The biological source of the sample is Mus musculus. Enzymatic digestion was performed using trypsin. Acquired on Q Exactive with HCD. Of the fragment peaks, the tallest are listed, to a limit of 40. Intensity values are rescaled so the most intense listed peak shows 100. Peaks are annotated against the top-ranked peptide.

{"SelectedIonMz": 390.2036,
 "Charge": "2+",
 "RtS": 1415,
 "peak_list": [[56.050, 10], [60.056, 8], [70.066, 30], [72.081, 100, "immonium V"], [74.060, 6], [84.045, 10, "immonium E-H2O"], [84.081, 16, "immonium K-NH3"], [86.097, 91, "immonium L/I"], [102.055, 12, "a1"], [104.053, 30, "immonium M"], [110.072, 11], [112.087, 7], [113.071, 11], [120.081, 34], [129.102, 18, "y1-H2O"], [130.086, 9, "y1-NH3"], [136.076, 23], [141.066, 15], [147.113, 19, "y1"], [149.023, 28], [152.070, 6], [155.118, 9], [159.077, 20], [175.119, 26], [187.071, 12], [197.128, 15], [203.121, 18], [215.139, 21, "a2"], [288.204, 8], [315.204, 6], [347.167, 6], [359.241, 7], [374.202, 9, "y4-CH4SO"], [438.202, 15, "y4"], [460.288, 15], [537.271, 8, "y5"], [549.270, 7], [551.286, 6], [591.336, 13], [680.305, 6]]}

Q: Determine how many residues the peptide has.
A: Its length is 7 residues.

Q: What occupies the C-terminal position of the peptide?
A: Lysine (K)

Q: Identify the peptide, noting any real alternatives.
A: EIVSGM(+15.99)K (0.99)

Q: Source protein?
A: Rho GDP-dissociation inhibitor 1 (Arhgdia, Q99PT1), residues 121 to 127.

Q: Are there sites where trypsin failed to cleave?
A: No.

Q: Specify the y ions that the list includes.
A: y1, y4 and y5.

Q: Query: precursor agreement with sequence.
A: The theoretical value, m/z 390.2020, yields a relative error of +4.0 ppm.